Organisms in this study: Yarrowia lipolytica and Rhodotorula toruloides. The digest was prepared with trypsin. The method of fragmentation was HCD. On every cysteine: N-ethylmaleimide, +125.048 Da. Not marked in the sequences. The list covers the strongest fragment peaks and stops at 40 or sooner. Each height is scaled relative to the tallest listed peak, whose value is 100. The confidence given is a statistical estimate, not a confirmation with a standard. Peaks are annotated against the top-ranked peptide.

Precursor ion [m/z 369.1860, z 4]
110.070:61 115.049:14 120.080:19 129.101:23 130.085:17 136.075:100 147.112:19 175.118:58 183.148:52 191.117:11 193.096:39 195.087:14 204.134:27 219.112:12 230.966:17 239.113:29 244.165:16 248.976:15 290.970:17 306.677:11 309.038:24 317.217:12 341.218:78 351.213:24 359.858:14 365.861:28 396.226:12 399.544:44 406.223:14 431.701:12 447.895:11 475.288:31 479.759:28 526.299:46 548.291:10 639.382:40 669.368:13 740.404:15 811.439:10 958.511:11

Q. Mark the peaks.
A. H immonium 110.07, b2 115.05, F immonium 120.08, y1-H2O 129.10, y1-NH3 130.09, Y immonium 136.08, y1 147.11, FA-CO internal 191.12, GH internal 195.09, y2 204.13, FA internal 219.11, TH internal 239.11, y6++ 306.68, y3 317.22, y11+++ 365.86, y12+++ 399.54, y9++ 406.22, b9++ 431.70, y5 475.29, y10++ 479.76, y11++ 548.29, y7 669.37, y8 740.40, y9 811.44, y10 958.51

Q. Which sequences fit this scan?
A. GGYTHFAAGHSALGK [very high]

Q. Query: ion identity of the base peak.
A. Ion Y immonium is the peak at m/z 136.075: the immonium ion of tyrosine.

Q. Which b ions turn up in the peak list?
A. b2 and b9.